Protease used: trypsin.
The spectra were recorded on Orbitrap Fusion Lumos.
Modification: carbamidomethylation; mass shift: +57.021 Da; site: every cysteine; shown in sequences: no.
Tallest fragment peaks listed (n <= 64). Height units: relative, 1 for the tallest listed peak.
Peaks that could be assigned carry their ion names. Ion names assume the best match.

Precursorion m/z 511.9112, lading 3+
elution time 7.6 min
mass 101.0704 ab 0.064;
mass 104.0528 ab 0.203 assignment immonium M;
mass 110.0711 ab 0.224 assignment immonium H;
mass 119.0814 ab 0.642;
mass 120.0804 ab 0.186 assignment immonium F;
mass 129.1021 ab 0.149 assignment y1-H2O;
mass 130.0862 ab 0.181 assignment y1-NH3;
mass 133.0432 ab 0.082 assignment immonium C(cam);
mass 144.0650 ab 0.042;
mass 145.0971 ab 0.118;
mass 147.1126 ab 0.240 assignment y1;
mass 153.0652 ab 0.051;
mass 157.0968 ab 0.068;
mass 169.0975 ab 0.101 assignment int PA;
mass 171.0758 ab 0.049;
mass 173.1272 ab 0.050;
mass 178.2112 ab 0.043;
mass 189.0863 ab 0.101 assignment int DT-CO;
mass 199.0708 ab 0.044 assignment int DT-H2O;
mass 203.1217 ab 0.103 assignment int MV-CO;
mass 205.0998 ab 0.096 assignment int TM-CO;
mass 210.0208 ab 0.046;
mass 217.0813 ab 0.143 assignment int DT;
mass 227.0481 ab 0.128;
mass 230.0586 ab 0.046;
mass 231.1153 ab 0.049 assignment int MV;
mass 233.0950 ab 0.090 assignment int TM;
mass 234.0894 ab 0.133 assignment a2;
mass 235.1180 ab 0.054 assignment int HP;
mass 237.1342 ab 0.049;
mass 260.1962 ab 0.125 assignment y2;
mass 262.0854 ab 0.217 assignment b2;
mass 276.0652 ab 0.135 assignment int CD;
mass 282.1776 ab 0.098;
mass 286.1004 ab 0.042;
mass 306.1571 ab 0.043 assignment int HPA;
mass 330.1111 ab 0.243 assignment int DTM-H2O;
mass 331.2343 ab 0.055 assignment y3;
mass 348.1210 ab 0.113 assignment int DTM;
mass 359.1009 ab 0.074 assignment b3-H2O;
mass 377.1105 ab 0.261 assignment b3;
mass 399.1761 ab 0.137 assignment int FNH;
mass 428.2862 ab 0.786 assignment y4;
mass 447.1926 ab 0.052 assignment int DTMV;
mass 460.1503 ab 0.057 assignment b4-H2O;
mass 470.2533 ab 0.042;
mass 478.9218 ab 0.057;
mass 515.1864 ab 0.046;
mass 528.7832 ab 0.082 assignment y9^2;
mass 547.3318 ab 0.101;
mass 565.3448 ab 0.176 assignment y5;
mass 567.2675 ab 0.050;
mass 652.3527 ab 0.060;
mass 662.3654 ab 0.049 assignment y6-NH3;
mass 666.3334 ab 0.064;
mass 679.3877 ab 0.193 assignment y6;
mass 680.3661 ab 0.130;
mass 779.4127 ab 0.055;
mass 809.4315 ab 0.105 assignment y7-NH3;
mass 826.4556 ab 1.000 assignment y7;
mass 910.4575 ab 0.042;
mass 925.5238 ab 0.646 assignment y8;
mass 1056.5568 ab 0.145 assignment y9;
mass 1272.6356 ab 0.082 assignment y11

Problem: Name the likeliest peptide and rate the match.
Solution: TCDTMVFNHPAIK (almost certain)

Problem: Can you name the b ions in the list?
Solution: b2 and b3.